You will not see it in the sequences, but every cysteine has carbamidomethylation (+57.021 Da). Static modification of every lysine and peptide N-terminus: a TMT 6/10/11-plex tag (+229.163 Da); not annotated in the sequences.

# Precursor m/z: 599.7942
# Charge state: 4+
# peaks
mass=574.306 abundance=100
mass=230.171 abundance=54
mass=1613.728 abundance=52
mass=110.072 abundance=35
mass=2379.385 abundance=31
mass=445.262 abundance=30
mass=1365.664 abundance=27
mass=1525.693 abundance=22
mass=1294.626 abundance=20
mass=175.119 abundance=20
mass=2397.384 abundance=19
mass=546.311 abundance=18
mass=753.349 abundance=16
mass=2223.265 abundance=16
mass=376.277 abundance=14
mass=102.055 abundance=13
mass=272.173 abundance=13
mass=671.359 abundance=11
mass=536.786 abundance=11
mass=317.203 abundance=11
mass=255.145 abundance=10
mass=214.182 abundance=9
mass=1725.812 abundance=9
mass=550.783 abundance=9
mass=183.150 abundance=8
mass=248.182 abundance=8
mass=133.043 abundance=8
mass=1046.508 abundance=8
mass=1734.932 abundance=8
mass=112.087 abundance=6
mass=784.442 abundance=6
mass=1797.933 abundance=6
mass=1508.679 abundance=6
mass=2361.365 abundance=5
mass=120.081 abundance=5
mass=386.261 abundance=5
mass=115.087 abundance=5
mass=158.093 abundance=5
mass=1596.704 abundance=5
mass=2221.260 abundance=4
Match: SQEPLSCAFTHRPCSHPR
Estimated confidence: high, 99%
Runners-up: n/a
Modified residues: only the fixed ones | Elemental formula: C98[13C]4H159N32[15N]O30S2 | Precursor error: +0.0 ppm | Intensity explained: 68% | Backbone bonds with an ion: 12 of 17 | Neutral mass: 2395.148 Da | Stretches of unproven order: F9-T10, H11-R12, P13-H16
Ions assigned: 574.306 = b3 | 230.171 = intact tag | 110.072 = Imm-H | 445.262 = b2 | 1365.664 = y11 | 1525.693 = y12 | 1294.626 = y10 | 175.119 = y1 | 546.311 = a3 | 753.349 = y6 | 102.055 = Imm-E | 272.173 = y2 | 671.359 = b4 | 317.203 = b1 | 255.145 = y2-NH3 | 1725.812 = y14 | 133.043 = Imm-C(cam) | 1046.508 = y8 | 112.087 = Imm-R-NH3 | 784.442 = b5 | 1508.679 = y12-NH3 | 120.081 = Imm-F | 158.093 = y1-NH3

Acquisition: The sample under study is from Homo sapiens. Sample conditions: strain: iPSC line with NKX2-1 GFP and SFTPC tdTomato reporters; material: iPSC-derived alveolar epithelial type 2 cells; genotype: doxycycline-inducible KRAS G12D in AAVS1; extract: whole proteome; tmt mix: doxycycline vs vehicle. Proteolysis was carried out with trypsin. Instrument: Q Exactive HF-X. Processing: isotope clusters collapsed and converted to charge 1; other peaks left as measured.